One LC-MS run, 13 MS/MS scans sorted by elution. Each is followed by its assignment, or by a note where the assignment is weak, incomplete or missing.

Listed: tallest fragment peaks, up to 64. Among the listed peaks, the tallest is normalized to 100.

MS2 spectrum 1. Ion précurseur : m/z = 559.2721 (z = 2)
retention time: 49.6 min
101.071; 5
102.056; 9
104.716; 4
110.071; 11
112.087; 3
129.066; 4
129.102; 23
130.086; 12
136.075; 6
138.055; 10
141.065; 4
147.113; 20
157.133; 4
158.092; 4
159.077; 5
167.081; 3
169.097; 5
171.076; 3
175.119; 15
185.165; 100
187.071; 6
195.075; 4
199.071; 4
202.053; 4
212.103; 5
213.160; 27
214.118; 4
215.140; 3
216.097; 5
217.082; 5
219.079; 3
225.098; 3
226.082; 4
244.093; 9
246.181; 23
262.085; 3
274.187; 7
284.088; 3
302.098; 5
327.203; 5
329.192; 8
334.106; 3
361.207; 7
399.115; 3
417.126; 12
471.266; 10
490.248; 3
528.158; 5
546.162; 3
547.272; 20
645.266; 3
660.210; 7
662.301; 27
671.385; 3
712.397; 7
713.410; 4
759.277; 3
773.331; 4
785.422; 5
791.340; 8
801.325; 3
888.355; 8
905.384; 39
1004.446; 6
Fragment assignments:
  147.113 y1
  246.181 y2
  361.207 y3
  490.248 y4
  547.272 y5
  662.301 y6
  791.340 y7
  905.384 y8
  1004.446 y9
  213.160 b2
  327.203 b3
  129.102 y1-H2O
  130.086 y1-NH3
  645.266 y6-NH3
  773.331 y7-H2O
  888.355 y8-NH3
  185.165 a2
  159.077 int(GE-CO)
  187.071 int(GE)
  214.118 int(VN)
  216.097 int(NE-CO)
  226.082 int(NE-H2O)
  244.093 int(NE)
  284.088 int(EN[Deamidated]G-H2O)
  302.098 int(EN[Deamidated]G)
  417.126 int(N[Deamidated]GED)
  102.056 imm. E
First choice: LVNEN[Deamidated]GEDVK
P(correct): 99%
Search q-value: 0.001
Protein match: DNA-directed RNA polymerase subunit beta' (rpoC, Q7WRD8)

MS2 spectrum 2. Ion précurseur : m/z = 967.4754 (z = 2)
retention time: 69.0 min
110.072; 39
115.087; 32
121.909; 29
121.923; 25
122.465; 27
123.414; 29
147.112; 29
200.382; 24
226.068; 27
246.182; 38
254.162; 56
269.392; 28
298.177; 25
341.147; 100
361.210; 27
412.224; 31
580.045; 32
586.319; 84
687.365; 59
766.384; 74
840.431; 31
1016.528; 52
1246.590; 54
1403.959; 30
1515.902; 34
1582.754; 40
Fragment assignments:
  147.112 y1
  246.182 y2
  361.210 y3
  586.319 y5
  687.365 y6
  254.162 b2
  412.224 b4
  766.384 b8
  1016.528 b10
  1246.590 b12
  341.147 int(PQD)
  110.072 imm. H
First choice: RPGTPAADLHDDTPQDVK with an M+1 precursor
P(correct): 99%
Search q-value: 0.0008
Protein match: tRNA-2-methylthio-N(6)-dimethylallyladenosine synthase (miaB, Q7WMN3)

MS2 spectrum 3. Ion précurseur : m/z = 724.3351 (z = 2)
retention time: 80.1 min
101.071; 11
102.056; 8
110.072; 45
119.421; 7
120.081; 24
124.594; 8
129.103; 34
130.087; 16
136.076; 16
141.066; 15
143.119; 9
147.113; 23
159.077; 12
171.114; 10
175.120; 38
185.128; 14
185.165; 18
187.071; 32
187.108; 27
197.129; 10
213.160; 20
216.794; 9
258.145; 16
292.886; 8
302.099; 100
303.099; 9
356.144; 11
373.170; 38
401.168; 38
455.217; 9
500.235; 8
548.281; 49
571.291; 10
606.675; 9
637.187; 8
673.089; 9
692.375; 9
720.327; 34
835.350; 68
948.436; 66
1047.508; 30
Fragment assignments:
  175.120 y1
  548.281 y5
  720.327 y7
  835.350 y8
  948.436 y9
  1047.508 y10
  187.071 b2
  302.099 b3
  401.168 b4
  500.235 b5
  159.077 a2
  373.170 a4
  185.165 int(VI-CO)
  213.160 int(VI)
  101.071 imm. Q
  102.056 imm. E
First choice: GEDVVIN[Deamidated]GDGQTSR
P(correct): 99%
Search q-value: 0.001

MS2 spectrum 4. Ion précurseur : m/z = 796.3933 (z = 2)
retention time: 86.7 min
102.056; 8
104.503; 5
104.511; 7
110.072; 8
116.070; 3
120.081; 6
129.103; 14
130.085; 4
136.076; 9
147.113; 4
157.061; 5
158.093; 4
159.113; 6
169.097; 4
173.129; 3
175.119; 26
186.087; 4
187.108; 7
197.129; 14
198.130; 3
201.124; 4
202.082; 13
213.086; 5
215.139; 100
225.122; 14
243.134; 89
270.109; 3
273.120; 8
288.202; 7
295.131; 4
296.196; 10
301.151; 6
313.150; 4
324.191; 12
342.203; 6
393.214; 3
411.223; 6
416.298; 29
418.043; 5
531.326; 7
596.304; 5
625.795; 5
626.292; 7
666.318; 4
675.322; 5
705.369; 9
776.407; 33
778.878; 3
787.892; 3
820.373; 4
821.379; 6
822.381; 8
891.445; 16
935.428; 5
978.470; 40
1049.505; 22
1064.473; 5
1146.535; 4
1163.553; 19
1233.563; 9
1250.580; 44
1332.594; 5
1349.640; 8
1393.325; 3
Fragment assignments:
  175.119 y1
  288.202 y2
  416.298 y3
  531.326 y4
  705.369 y5
  776.407 y6
  891.445 y7
  978.470 y8
  1049.505 y9
  1163.553 y10
  1250.580 y11
  625.795 y11 2+
  1349.640 y12
  675.322 y12 2+
  243.134 b2
  342.203 b3
  158.093 y1-NH3
  1146.535 y10-NH3
  1233.563 y11-NH3
  666.318 y12-H2O 2+
  225.122 b2-H2O
  324.191 b3-H2O
  411.223 b4-H2O
  596.304 b6-H2O
  102.056 a1
  215.139 a2
  159.113 int(VS-CO)
  169.097 int(VS-H2O)
  186.087 int(NA)
  187.108 int(VS)
  202.082 int(SN)
  273.120 int(SNA)
  301.151 int(VSN)
  626.292 y11 2+ isotope
First choice: ELVSNASDAC[Propionamide]DKLR
P(correct): 90%
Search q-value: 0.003
Protein match: Chaperone protein HtpG (htpG, Q7WQ31)

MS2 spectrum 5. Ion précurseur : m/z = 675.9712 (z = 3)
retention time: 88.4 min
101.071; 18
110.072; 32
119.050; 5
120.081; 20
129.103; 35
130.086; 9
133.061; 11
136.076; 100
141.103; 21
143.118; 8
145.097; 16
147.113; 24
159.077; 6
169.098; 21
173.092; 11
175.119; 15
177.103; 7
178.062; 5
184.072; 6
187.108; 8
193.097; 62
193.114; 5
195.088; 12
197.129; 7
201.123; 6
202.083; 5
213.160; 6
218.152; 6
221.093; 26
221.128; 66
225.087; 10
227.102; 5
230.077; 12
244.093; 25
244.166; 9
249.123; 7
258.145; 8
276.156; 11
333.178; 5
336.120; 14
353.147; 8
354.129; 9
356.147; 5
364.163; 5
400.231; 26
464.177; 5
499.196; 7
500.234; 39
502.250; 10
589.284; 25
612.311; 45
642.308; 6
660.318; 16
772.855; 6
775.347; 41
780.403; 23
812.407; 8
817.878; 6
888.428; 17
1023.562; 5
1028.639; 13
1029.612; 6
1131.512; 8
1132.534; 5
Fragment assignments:
  187.108 y2
  400.231 y4
  612.311 y6
  780.403 y8
  249.123 b2
  169.098 y2-H2O
  221.128 a2
  364.163 int(PEH)
  110.072 imm. H
  120.081 imm. F
First choice: TFPAPEHC[Carbamidomethyl]TGM[Oxidation]PAPDGRPA with an M+1 precursor
P(correct): 65%

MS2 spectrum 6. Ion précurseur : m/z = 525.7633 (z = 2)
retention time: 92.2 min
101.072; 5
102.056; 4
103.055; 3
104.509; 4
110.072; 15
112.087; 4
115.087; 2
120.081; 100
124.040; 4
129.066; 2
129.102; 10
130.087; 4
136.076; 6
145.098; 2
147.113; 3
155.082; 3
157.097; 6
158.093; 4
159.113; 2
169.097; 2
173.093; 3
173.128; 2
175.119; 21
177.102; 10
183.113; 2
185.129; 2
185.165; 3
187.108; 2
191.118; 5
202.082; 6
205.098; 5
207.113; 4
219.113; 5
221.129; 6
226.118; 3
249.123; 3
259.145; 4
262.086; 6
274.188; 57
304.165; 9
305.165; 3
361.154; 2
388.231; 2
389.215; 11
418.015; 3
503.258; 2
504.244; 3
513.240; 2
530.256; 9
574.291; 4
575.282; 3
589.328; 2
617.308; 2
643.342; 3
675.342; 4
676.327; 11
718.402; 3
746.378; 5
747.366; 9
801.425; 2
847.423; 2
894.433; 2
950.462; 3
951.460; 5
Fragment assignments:
  175.119 y1
  274.188 y2
  389.215 y3
  504.244 y4
  575.282 y5
  676.327 y6
  747.366 y7
  894.433 y8
  951.460 y9
  157.097 b2
  304.165 b3
  158.093 y1-NH3
  129.102 a2
  145.098 int(AT-CO)
  155.082 int(AT-H2O)
  173.093 int(AT)
  177.102 int(GF-CO)
  191.118 int(FA-CO)
  205.098 int(GF)
  219.113 int(FA)
  112.087 imm. R-NH3
  120.081 imm. F
First choice: VGFATADN[Deamidated]VR
P(correct): 99%
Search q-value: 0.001
Protein match: N-acetyltransferase YedL (L490_3623, A0ABR4RMM7)

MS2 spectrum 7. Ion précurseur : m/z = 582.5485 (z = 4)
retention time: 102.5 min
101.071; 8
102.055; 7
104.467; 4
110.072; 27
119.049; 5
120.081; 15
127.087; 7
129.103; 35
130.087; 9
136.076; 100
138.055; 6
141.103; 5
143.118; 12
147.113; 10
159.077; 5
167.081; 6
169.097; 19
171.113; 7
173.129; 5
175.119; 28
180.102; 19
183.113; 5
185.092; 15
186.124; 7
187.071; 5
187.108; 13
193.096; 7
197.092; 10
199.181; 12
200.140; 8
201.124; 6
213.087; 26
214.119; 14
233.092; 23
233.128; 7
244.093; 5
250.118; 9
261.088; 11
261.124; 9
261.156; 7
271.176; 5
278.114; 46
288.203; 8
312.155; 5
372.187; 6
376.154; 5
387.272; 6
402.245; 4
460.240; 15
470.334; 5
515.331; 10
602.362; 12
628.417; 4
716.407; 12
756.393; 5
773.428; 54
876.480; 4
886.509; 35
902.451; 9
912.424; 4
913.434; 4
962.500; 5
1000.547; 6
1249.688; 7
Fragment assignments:
  147.113 y1
  261.156 y2
  876.480 y8
  1249.688 y11
  214.119 b2
  129.103 y1-H2O
  130.087 y1-NH3
  372.187 y3-H2O
  197.092 b2-NH3
  186.124 a2
  312.155 int(PDV)
  101.071 imm. Q
  102.055 imm. E
  110.072 imm. H
  136.076 imm. Y
First choice: VNPDVDAQTHPYISTGLKENK with an M+1 precursor
P(correct): 90%
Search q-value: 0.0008
Protein match: Diaminopimelate decarboxylase (lysA, A0ABR4RG61)

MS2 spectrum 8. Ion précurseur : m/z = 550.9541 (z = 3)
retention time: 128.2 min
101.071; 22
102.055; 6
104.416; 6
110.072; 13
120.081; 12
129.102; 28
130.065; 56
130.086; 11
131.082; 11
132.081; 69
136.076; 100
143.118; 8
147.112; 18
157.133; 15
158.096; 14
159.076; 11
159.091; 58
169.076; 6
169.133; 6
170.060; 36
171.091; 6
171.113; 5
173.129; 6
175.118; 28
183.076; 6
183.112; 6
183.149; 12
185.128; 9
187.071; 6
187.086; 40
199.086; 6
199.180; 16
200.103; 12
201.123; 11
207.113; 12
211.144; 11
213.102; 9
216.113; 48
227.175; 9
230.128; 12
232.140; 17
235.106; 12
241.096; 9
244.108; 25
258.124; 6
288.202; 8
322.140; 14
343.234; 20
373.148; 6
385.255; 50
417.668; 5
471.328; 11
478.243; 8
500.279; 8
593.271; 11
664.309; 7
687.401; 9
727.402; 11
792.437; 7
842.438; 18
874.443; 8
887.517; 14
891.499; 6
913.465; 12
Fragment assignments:
  147.112 y1
  343.234 y3
  471.328 y4
  687.401 y6
  887.517 y8
  244.108 b2
  129.102 y1-H2O
  130.086 y1-NH3
  216.113 a2
  322.140 int(SAY)
  101.071 imm. Q
  136.076 imm. Y
  159.091 imm. W
First choice: GWSAYAQSLTDKPVK
P(correct): 85%
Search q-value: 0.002
Protein match: 5-methyltetrahydropteroyltriglutamate--homocysteine methyltransferase (metE, Q7WKM7)

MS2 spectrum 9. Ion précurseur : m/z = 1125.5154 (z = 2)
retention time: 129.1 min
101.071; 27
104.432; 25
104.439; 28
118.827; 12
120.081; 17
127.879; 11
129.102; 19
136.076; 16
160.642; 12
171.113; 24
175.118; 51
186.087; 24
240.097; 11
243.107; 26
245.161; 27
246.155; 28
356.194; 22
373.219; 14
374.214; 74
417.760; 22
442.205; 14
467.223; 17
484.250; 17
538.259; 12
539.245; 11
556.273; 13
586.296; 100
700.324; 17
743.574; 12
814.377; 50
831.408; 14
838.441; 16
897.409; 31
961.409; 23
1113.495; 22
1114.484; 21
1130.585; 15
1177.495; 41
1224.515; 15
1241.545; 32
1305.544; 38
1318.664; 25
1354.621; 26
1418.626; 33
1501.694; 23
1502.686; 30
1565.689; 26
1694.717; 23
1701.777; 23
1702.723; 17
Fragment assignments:
  175.118 y1
  246.155 y2
  374.214 y3
  586.296 y5
  700.324 y6
  814.377 y8
  961.409 y9
  1177.495 y11
  1305.544 y12
  1418.626 y13
  1565.689 y14
  1694.717 y15
  171.113 b2
  356.194 b4
  484.250 b5
  831.408 b8
  897.409 y9-CH4SO
  1113.495 y11-CH4SO
  1241.545 y12-CH4SO
  1354.621 y13-CH4SO
  1501.694 y14-CH4SO
  1701.777 y16-CH4SO
  467.223 b5-NH3
  538.259 b6-NH3
  186.087 int(GQ)
  243.107 int(GGQ)
  101.071 imm. Q
  120.081 imm. F
  1502.686 y14-CH4SO isotope
First choice: LGGQQAEFLQTDM[Oxidation]GGNPDQAR with an M+1 precursor
P(correct): 98%
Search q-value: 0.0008
Protein match: Receptor family ligand-binding protein (L490_4244, A0ABR4RI99)

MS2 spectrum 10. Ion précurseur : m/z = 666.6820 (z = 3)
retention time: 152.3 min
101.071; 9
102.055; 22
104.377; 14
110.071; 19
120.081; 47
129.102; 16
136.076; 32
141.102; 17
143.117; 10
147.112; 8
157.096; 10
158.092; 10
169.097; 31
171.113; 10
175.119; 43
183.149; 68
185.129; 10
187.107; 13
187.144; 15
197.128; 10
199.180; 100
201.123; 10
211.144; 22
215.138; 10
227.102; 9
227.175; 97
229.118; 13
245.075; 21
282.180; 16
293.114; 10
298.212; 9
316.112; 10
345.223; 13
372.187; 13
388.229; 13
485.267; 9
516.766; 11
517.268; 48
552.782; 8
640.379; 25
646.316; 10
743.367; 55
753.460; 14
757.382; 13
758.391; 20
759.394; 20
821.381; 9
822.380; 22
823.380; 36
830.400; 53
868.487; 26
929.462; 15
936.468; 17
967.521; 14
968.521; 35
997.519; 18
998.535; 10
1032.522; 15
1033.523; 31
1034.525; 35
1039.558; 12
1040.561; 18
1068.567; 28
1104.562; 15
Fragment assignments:
  175.119 y1
  388.229 y4
  517.268 y5
  646.316 y6
  743.367 y7
  372.187 y7 2+
  830.400 y8
  929.462 y9
  640.379 b6
  753.460 b7
  868.487 b8
  997.519 b9
  1068.567 b10
  158.092 y1-NH3
  316.112 int(DEA)
  102.055 imm. E
First choice: ARELGLIDEAVSPEEAAAR with an M+1 precursor
P(correct): 99%
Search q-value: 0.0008
Protein match: Prephenate dehydrogenase (L490_3324, A0ABR4RBA5)

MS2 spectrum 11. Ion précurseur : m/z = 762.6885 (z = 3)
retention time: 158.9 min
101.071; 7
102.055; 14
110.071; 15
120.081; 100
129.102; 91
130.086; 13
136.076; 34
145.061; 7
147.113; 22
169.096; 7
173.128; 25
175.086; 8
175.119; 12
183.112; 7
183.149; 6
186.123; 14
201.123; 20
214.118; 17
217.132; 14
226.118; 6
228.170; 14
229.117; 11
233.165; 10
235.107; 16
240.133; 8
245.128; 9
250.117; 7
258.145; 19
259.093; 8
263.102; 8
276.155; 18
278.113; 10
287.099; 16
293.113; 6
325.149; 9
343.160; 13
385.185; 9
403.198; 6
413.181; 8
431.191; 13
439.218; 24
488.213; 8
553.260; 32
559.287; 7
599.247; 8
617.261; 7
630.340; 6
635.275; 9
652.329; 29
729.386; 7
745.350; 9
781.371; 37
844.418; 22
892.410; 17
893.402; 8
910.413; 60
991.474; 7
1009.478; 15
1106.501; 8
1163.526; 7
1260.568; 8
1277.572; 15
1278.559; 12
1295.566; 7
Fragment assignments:
  147.113 y1
  276.155 y2
  439.218 y3
  553.260 y4
  652.329 y5
  781.371 y6
  910.413 y7
  1009.478 y8
  1295.566 y11
  228.170 b2
  729.386 b7
  844.418 b8
  991.474 b9
  1106.501 b10
  1163.526 b11
  1277.572 b12
  129.102 y1-H2O
  130.086 y1-NH3
  258.145 y2-H2O
  892.410 y7-H2O
  1278.559 y11-NH3
  186.123 int(NV-CO)
  201.123 int(VE-CO)
  214.118 int(NV)
  217.132 int(PF-CO)
  229.117 int(VE)
  235.107 int(DF-CO)
  245.128 int(PF)
  250.117 int(NY-CO)
  259.093 int(EE)
  263.102 int(DF)
  278.113 int(NY)
  287.099 int(N[Deamidated]GN)
  293.113 int(YE)
  325.149 int(NVE-H2O)
  343.160 int(NVE)
  431.191 int(EGPF)
  102.055 imm. E
  120.081 imm. F
  136.076 imm. Y
First choice: VKEGPFADFN[Deamidated]GNVEEVNYEK
P(correct): 95%
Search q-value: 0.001
Protein match: Transcription termination/antitermination protein NusG (nusG, A0ABR4RGF2)

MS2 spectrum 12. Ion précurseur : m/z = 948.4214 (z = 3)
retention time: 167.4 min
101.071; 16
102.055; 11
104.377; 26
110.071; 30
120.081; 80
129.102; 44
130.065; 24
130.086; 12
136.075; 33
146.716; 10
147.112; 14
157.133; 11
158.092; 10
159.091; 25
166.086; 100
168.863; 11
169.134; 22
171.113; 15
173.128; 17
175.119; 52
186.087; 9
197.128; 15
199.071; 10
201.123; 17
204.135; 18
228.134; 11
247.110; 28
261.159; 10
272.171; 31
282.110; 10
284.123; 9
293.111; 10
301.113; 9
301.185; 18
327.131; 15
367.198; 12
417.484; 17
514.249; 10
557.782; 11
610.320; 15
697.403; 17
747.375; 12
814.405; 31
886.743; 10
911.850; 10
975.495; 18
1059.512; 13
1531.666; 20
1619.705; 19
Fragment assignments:
  147.112 y1
  204.135 y2
  367.198 y3
  610.320 y5
  747.375 y6
  975.495 y8
  1531.666 y13
  247.110 b2
  129.102 y1-H2O
  130.086 y1-NH3
  301.113 int(ENG)
  102.055 imm. E
  110.071 imm. H
  120.081 imm. F
  136.075 imm. Y
  159.091 imm. W
First choice: VM[Oxidation]ENGEWTLFSPSDC[Carbamidomethyl]PDLHDKYGK with an M+2 precursor
P(correct): 60%
Other candidates: VM[Oxidation]EN[Deamidated]GEWTLFSPSDC[Carbamidomethyl]PDLHDKYGK with an M+1 precursor 30%
The 1 Da shift has two readings: isotope or deamidation.
Protein match: Ribonucleoside-diphosphate reductase (L490_4198, A0ABR4RHX3)

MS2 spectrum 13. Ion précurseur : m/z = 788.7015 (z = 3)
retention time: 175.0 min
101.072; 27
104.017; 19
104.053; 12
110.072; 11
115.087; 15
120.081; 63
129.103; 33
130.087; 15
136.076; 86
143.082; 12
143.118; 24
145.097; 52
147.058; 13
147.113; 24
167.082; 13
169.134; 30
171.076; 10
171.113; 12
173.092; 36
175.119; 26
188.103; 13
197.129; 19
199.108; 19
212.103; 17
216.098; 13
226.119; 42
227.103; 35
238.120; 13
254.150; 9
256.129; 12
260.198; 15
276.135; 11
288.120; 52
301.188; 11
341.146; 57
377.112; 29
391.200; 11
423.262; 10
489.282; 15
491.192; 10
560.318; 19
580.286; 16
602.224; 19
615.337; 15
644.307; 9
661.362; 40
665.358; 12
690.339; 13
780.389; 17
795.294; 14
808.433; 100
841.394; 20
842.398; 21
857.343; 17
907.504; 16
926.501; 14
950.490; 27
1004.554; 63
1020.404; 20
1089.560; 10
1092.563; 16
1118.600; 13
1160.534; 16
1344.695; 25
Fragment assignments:
  175.119 y1
  489.282 y4
  560.318 y5
  661.362 y6
  808.433 y7
  907.504 y8
  1004.554 y9
  1118.600 y10
  1344.695 y12
  377.112 b3
  602.224 b5
  857.343 b8
  1020.404 b9
  147.058 a1
  238.120 int(PSA-H2O)
  256.129 int(PSA)
  341.146 int(DPQ)
  644.307 int(PQPSAY)
  101.072 imm. Q
  120.081 imm. F
  136.076 imm. Y
First choice: C[Propionamide]SDPQPSAYPENPVFTAVNTR
P(correct): 70%

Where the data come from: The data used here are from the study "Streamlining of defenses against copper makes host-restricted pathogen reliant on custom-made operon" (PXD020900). Sampled organism(s): Bordetella bronchiseptica. The study examines how Bordetella species cope with copper excess. Bacteria grown in Stainer-Scholte medium with or without 2 mM CuSO4 were analysed by shotgun proteomics of soluble and insoluble fractions to find copper-induced proteins. Sample conditions: material: cells; medium: Stainer-Scholte medium. The peptides result from digestion with trypsin. Instrument used: Q Exactive.